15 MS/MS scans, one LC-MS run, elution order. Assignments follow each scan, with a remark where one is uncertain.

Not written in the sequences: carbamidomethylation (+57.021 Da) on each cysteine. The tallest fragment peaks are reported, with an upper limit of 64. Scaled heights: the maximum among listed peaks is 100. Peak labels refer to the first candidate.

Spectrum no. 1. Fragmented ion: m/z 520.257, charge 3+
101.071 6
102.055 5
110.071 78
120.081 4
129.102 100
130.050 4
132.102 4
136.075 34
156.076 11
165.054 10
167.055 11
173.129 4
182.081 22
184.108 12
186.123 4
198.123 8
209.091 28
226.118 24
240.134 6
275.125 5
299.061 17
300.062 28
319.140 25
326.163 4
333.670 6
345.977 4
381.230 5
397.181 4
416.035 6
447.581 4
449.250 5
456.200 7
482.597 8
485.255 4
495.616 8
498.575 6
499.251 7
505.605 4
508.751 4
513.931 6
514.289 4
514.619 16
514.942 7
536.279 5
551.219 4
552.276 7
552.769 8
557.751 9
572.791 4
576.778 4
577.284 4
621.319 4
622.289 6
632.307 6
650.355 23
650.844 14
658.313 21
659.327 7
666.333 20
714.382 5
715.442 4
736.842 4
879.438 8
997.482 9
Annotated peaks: y1 (182.081); y2 (319.140); y3 (456.200); y5 (666.333); y5(2+) (333.670); y8 (879.438); y9(2+) (508.751); y10(2+) (552.276); y12(2+) (658.313); b8(2+) (397.181); b2-NH3 (226.118); internal PDSHGG (551.219); imm. H (110.071); imm. Y (136.075)
Candidate sequences: {"NKPDSHGGVPIHHY with an M+1 precursor": "99%"}

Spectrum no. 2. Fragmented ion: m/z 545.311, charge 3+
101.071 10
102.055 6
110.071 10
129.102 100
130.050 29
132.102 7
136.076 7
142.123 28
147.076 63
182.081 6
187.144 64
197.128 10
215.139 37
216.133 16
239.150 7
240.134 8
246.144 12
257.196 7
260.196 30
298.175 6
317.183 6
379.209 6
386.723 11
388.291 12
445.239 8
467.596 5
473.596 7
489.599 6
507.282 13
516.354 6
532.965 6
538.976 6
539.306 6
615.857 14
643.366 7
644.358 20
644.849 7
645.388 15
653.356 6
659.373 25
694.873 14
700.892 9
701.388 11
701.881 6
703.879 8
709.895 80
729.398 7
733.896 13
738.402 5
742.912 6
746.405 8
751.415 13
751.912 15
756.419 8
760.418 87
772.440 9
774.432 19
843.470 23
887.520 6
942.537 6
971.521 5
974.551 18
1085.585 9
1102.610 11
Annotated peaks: y1 (132.102); y2 (260.196); y3 (388.291); y4 (516.354); y5 (645.388); y6 (774.432); y7 (887.520); y8 (974.551); y9 (1102.610); y10(2+) (615.857); y12(2+) (709.895); y12(3+) (473.596); y13(2+) (760.418); y13(3+) (507.282); b2 (215.139); b6 (659.373); b7 (746.405); b13(2+) (751.415); y6-H2O (756.419); y6-NH3(2+) (379.209); y9-NH3 (1085.585); y12-H2O(2+) (700.892); y12-NH3(2+) (701.388); y13-NH3(2+) (751.912); b2-H2O (197.128); b3-H2O (298.175); a2 (187.144); p-H2O(3+) (538.976); p-NH3(3+) (539.306); internal SK (216.133); internal KK (257.196); internal TSK (317.183); internal TSKQ (445.239); imm. Q (101.071); imm. E (102.055)
Candidate sequences: {"ITTSKQSLEEQKKL with an M+1 precursor": "99%"}

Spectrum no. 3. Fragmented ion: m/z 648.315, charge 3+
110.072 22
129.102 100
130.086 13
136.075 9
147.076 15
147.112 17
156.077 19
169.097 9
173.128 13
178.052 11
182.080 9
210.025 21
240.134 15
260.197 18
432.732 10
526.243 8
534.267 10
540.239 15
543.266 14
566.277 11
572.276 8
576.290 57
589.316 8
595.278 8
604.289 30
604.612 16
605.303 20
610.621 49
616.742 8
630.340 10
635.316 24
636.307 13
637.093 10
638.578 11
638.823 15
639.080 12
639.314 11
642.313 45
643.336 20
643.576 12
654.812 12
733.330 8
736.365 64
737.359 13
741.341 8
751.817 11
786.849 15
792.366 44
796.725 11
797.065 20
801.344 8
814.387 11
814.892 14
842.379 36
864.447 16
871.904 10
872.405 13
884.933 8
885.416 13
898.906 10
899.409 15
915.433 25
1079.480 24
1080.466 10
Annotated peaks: y4 (534.267); y5 (635.316); y6 (736.365); y7 (864.447); y7(2+) (432.732); y10(2+) (576.290); y15(2+) (884.933); b7 (792.366); b10 (1079.480); b10(2+) (540.239); b11(2+) (604.289); b12(2+) (654.812); b11-H2O(2+) (595.278); a2 (147.076); p-H2O(3+) (642.313)
Candidate sequences: {"SSSKRMN(deam)TGEKTTMRDL": "90%"}

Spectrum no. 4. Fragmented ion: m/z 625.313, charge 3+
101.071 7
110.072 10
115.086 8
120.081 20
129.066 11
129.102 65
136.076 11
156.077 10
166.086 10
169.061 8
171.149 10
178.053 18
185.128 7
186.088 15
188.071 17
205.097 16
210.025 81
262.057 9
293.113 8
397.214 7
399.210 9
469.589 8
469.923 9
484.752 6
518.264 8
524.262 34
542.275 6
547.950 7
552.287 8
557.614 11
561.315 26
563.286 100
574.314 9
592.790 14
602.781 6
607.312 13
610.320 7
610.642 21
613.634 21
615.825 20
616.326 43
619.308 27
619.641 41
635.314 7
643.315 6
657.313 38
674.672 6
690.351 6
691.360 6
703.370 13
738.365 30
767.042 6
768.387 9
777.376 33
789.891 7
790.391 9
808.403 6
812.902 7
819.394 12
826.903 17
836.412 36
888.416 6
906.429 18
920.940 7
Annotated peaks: y1 (205.097); y4 (561.315); y5 (690.351); y6 (819.394); y7 (906.429); y12(2+) (738.365); b2 (186.088); b4 (399.210); b9(2+) (484.752); b11(2+) (592.790); b12(2+) (657.313); y7-H2O (888.416); y10-H2O(2+) (602.781); y14-NH3(2+) (836.412); b2-NH3 (169.061); b14-NH3(2+) (777.376); b15-NH3(2+) (826.903); p-H2O(3+) (619.308); p-NH3(3+) (619.641); imm. Q (101.071)
Candidate sequences: {"GQGRPRTSQSEETRVW": "90%"}

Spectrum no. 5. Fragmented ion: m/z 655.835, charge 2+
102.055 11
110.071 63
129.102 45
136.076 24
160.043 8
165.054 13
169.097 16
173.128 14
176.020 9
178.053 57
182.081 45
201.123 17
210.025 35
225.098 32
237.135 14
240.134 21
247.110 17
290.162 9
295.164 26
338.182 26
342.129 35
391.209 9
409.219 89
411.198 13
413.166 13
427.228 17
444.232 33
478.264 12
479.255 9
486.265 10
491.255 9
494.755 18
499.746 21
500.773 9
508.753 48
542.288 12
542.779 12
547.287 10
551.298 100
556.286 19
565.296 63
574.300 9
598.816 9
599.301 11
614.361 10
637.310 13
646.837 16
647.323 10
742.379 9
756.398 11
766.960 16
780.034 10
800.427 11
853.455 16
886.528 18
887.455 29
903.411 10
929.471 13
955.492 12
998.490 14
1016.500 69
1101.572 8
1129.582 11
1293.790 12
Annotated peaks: y1 (182.081); y2 (295.164); y8(2+) (491.255); b2 (201.123); b4 (486.265); b5 (614.361); b8 (887.455); b8(2+) (444.232); b9 (1016.500); b9(2+) (508.753); b10 (1129.582); b10(2+) (565.296); b9-H2O (998.490); b9-H2O(2+) (499.746); b10-H2O(2+) (556.286); a2 (173.128); p-NH3(2+) (647.323); imm. E (102.055); imm. Y (136.076)
Candidate sequences: {"LSERKGTDELY": "99%"}

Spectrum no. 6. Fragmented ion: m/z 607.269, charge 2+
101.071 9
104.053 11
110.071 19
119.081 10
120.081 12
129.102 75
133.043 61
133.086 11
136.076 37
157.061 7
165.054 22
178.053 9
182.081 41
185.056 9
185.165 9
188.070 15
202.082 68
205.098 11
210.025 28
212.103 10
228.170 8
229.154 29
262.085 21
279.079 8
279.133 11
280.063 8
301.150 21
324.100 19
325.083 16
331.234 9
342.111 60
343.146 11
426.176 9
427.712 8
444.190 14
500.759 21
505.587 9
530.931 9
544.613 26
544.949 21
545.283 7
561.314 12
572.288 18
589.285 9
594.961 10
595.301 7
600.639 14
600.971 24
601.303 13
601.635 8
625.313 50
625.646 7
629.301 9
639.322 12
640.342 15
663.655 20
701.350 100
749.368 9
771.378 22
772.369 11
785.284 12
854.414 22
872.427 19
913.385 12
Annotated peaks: y1 (182.081); y2 (342.111); y7 (913.385); b2 (202.082); b3 (301.150); b6 (640.342); b7 (771.378); b8 (872.427); y2-H2O (324.100); b2-NH3 (185.056); b8-H2O (854.414); b8-H2O(2+) (427.712); internal PNM (343.146); internal PNMT (444.190); imm. M (104.053); imm. C(cam) (133.043); imm. Y (136.076)
Candidate sequences: {"SNVKPNMTCY": "99%"}

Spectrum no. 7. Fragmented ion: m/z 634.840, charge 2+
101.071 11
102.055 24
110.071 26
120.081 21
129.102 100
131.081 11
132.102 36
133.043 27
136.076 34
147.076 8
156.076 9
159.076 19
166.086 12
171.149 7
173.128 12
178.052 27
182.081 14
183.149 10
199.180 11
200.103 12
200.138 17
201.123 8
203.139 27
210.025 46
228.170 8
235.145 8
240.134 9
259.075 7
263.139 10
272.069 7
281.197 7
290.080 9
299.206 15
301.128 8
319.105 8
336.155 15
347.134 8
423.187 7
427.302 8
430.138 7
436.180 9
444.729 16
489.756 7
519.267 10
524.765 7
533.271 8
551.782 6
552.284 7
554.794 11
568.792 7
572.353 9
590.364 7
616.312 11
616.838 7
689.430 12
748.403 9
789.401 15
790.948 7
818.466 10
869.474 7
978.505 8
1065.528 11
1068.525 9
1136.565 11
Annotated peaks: y1 (132.102); y2 (203.139); y9 (1068.525); b2 (200.138); b3 (299.206); b4 (427.302); b5 (590.364); b6 (689.430); b7 (818.466); b8 (978.505); b8(2+) (489.756); b9 (1065.528); b9(2+) (533.271); b10 (1136.565); b10(2+) (568.792); b3-H2O (281.197); b5-H2O (572.353); b9-NH3(2+) (524.765); internal CSA (319.105); imm. E (102.055); imm. C(cam) (133.043); imm. Y (136.076)
Candidate sequences: {"KAVKYVECSAL with an M+1 precursor": "99%"}

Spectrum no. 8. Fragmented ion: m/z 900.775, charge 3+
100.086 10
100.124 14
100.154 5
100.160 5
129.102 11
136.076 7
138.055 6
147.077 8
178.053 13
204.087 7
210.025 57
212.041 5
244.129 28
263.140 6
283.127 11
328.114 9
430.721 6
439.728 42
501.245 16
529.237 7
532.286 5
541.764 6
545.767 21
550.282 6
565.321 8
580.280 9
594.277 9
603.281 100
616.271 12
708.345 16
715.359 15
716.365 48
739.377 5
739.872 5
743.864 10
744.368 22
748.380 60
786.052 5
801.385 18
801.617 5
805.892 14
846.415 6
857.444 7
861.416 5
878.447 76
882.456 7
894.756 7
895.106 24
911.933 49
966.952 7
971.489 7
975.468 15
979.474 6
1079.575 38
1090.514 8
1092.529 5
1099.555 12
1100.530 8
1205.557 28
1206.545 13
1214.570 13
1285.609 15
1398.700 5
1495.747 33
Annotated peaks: y3 (501.245); y4 (616.271); y5 (744.368); y6 (857.444); y7 (971.489); y8 (1099.555); y8(2+) (550.282); y9 (1214.570); y10 (1285.609); y11 (1398.700); y12 (1495.747); y12(2+) (748.380); y13(2+) (805.892); y15(2+) (911.933); b4 (565.321); b7 (878.447); b7(2+) (439.728); b9 (1090.514); b9(2+) (545.767); b10 (1205.557); b10(2+) (603.281); b12(2+) (708.345); b13(2+) (743.864); b14(2+) (801.385); b19(2+) (1100.530); y8-NH3(2+) (541.764); y12-H2O(2+) (739.377); y12-NH3(2+) (739.872); b7-NH3 (861.416); b7-H2O(2+) (430.721); b10-H2O(2+) (594.277); p-H2O(3+) (894.756); p-NH3(3+) (895.106); internal KD (244.129); internal DPD (328.114); imm. Y (136.076)
Candidate sequences: {"R(me)HEKPTDPDDPLADQNIKDRYY": "70%", "RHEK(me)PTDPDDPLADQNIKDRYY": "15%"}
Positional isomers that this scan does not fully resolve.

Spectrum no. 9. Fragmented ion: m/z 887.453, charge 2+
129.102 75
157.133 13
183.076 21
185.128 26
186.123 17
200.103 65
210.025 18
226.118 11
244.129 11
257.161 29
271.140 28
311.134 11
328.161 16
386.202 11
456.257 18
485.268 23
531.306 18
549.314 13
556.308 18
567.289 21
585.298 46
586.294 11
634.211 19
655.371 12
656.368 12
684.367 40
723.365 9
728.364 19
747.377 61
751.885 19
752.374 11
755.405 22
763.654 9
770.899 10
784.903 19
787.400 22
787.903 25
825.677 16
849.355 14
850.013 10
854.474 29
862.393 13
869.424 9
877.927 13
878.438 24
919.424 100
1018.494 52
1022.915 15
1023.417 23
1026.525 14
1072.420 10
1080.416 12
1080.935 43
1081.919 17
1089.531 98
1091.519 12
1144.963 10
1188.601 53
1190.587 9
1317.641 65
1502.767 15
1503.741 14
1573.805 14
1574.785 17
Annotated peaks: y4 (531.306); y6 (747.377); y8 (919.424); y9 (1018.494); y10 (1089.531); y11 (1188.601); y12 (1317.641); y13(2+) (723.365); y14 (1502.767); y14(2+) (751.885); y15 (1573.805); y15(2+) (787.400); b2 (200.103); b3 (271.140); b4 (328.161); b5 (456.257); b6 (585.298); b7 (684.367); b8 (755.405); b9 (854.474); b11 (1026.525); b15(2+) (728.364); b16(2+) (784.903); y11-NH3(2+) (586.294); b2-NH3 (183.076); b4-NH3 (311.134); b6-H2O (567.289); a7 (656.368); p-NH3(2+) (878.438); internal GK (186.123); internal AGK (257.161); internal AGKE (386.202); y15(2+) 13C (787.903)
Candidate sequences: {"AQAGKEVAVGDSEGRIW with an M+1 precursor": "99%"}

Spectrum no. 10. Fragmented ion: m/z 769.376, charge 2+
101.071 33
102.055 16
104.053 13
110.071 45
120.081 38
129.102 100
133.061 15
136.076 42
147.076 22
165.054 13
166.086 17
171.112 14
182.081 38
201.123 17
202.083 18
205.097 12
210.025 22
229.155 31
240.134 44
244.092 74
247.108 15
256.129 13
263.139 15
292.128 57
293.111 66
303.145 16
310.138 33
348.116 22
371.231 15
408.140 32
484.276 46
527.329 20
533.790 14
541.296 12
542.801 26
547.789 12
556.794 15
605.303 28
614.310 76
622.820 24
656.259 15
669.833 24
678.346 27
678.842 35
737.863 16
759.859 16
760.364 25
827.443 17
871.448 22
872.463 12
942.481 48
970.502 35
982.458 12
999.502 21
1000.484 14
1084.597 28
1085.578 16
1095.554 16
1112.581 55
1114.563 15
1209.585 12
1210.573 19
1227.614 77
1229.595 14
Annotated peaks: y1 (182.081); y2 (310.138); b3 (371.231); b4 (527.329); b6 (827.443); b7 (942.481); b8 (999.502); b9 (1112.581); b9(2+) (556.794); b10 (1227.614); b10(2+) (614.310); b11(2+) (678.346); y2-H2O (292.128); y2-NH3 (293.111); y3-NH3 (408.140); b2-H2O (240.134); b9-NH3 (1095.554); b9-H2O(2+) (547.789); b10-H2O (1209.585); b10-NH3 (1210.573); b10-H2O(2+) (605.303); b11-NH3(2+) (669.833); a1 (102.055); p-H2O(2+) (759.859); p-NH3(2+) (760.364); internal GL (171.112); internal DQ (244.092); imm. Q (101.071); imm. Y (136.076); b11(2+) 13C (678.842)
Candidate sequences: {"EKIRWNDGLDQY with an M+1 precursor": "99%"}

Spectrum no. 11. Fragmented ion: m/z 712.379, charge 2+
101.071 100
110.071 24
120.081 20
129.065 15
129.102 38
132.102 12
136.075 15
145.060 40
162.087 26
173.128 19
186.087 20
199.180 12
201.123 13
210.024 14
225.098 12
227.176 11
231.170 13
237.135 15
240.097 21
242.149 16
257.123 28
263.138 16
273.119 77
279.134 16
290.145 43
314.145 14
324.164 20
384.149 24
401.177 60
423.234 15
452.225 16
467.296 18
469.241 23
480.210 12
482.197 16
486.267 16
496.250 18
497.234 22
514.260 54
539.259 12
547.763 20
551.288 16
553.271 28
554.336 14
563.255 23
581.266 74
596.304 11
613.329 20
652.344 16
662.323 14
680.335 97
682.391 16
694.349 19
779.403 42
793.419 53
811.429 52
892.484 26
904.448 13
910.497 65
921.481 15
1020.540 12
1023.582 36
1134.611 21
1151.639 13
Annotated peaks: y1 (132.102); y2 (231.170); y4 (467.296); y6 (682.391); y7 (811.429); y8 (910.497); y9 (1023.582); y10 (1151.639); b2 (145.060); b3 (273.119); b4 (401.177); b5 (514.260); b6 (613.329); b10(2+) (547.763); y7-H2O (793.419); y8-H2O (892.484); y10-NH3 (1134.611); b4-NH3 (384.149); b5-H2O (496.250); b5-NH3 (497.234); b6-NH3 (596.304); a5 (486.267); internal GQ (186.087); internal SH (225.098); internal HV (237.135); internal QL (242.149); internal QQ (257.123); internal GQQ (314.145); internal SHV (324.164); internal SHVV (423.234); internal QSHV (452.225); internal EQSH (482.197); imm. Q (101.071); imm. H (110.071)
Candidate sequences: {"SGQQLVEQSHVVL": "99%"}

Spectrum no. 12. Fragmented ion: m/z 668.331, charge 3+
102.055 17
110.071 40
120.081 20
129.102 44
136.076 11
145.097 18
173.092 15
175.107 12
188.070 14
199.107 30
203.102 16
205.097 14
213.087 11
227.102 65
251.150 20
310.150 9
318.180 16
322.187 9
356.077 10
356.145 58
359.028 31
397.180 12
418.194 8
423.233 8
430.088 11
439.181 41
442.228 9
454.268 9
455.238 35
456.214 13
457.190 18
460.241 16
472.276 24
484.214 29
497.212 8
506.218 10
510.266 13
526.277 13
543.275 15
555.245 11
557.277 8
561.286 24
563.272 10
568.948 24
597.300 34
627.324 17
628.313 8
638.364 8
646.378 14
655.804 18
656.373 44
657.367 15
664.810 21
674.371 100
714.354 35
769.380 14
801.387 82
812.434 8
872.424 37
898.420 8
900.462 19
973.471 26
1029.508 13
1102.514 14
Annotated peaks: y1 (205.097); y2 (318.180); y3 (455.238); y4 (526.277); y5 (627.324); y6 (714.354); y7 (801.387); y8 (872.424); y9 (973.471); y10 (1102.514); y12(2+) (664.810); b2 (203.102); b4 (460.241); b5 (561.286); b6 (674.371); b8 (900.462); b9 (1029.508); y12-H2O(2+) (655.804); b4-H2O (442.228); b5-H2O (543.275); a2 (175.107); a6 (646.378); internal TA-CO (145.097); internal TA (173.092); internal PE-CO (199.107); internal PE (227.102); internal HL (251.150); internal TAH (310.150); internal AHL (322.187); internal PEE (356.145); internal STAH (397.180); internal TAHL (423.233); internal PEET (457.190); internal KETI (472.276); imm. E (102.055); imm. H (110.071)
Candidate sequences: {"TTKETIPEETASSTAHLW with an M+1 precursor": "99%"}

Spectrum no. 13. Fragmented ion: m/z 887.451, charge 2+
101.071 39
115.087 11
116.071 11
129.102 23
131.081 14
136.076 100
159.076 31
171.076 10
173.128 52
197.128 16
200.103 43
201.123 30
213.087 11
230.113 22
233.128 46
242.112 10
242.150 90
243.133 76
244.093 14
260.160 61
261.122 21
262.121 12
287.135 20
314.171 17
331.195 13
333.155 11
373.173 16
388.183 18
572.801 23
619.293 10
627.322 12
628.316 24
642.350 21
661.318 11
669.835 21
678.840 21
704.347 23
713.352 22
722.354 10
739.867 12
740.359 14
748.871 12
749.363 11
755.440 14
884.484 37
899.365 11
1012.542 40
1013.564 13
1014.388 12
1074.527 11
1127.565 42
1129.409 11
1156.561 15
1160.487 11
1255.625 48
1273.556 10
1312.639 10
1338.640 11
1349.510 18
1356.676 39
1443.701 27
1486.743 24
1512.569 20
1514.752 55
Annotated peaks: y2 (260.160); y3 (331.195); b2 (201.123); b4 (373.173); b6 (642.350); b7 (755.440); b8 (884.484); b9 (1012.542); b10 (1127.565); b11 (1255.625); b11(2+) (628.316); b12 (1356.676); b12(2+) (678.840); b13 (1443.701); b13(2+) (722.354); b14 (1514.752); y2-H2O (242.150); y2-NH3 (243.133); y3-NH3 (314.171); b12-H2O(2+) (669.835); b13-H2O(2+) (713.352); b14-H2O(2+) (748.871); b14-NH3(2+) (749.363); a2 (173.128); a14 (1486.743); internal SA-CO (131.081); internal SA (159.076); internal AQ (200.103); internal QT (230.113); internal QD (244.093); internal SAQ (287.135); internal QTSA (388.183); imm. Q (101.071)
Candidate sequences: {"SLGDIRLEQDQTSAQL": "99%"}

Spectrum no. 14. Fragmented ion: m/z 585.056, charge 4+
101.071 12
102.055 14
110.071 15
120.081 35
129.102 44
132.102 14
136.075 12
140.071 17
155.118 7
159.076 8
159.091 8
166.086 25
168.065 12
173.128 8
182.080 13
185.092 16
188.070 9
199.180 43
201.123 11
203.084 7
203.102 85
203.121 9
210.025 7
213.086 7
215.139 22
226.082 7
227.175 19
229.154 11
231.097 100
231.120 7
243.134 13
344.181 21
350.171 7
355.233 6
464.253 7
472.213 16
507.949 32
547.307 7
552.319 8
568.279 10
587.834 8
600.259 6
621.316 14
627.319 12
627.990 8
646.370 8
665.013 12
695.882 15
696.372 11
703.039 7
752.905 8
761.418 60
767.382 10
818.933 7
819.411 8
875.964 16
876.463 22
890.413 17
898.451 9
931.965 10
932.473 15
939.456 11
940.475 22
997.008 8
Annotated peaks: y1 (132.102); y5 (547.307); y6 (646.370); y8 (898.451); y14(3+) (507.949); y15(2+) (818.933); y16(2+) (875.964); y17(2+) (940.475); y17(3+) (627.319); y18(2+) (997.008); y18(3+) (665.013); b2 (231.097); b3 (344.181); y14-NH3(2+) (752.905); y17-NH3(2+) (931.965); b2-H2O (213.086); a2 (203.102); internal PS (185.092); internal LL-CO (199.180); internal EL-CO (215.139); internal LL (227.175); internal EL (243.134); imm. E (102.055); imm. H (110.071); y16(2+) 13C (876.463); y17-NH3(2+) 13C (932.473)
Candidate sequences: {"TELLENDPSVRAIHDVKATDL with an M+1 precursor": "99%"}

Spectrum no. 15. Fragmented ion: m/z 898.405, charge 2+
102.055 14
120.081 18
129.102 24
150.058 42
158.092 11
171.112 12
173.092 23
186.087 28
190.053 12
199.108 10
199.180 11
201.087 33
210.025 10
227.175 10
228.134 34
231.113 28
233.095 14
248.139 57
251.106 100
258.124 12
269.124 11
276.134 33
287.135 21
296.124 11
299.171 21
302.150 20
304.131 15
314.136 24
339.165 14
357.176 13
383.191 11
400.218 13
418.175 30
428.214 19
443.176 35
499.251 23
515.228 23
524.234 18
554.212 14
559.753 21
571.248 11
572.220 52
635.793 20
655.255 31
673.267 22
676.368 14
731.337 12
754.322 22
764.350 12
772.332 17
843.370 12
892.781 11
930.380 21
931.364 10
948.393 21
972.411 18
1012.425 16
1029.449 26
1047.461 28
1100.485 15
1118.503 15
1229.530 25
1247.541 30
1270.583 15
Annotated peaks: y1 (150.058); y2 (251.106); b2 (276.134); b8 (948.393); b9 (1047.461); b10 (1118.503); b11 (1247.541); y2-H2O (233.095); y3-H2O (304.131); y4-H2O (418.175); y7-H2O (731.337); b2-H2O (258.124); b5-H2O (571.248); b8-H2O (930.380); b8-NH3 (931.364); b9-H2O (1029.449); b10-H2O (1100.485); b11-H2O (1229.530); a2 (248.139); internal NAT-H2O (269.124); internal NAT (287.135); internal PTD-H2O (296.124); internal INA (299.171); internal PTD (314.136); internal EIN-H2O (339.165); internal EIN (357.176); internal INAT (400.218); internal AEIN (428.214); internal PTDE (443.176); internal PTDEE (572.220); internal PTDEET (673.267); imm. E (102.055); imm. F (120.081)
Candidate sequences: {"QFPTDEETVAEINATM": "90%"}

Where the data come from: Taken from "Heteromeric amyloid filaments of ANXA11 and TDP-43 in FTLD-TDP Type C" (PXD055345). This sample is of Homo sapiens origin. Experimental condition: material: prefrontal cortex, sarkosyl-insoluble filament extract; clinical group: FTLD-TDP type C; extract: sarkosyl-insoluble, chymotrypsin digest; fraction: 2. Cleavage enzyme: chymotrypsin. The mass spectrometer used was Q Exactive Plus, with HCD as the fragmentation method.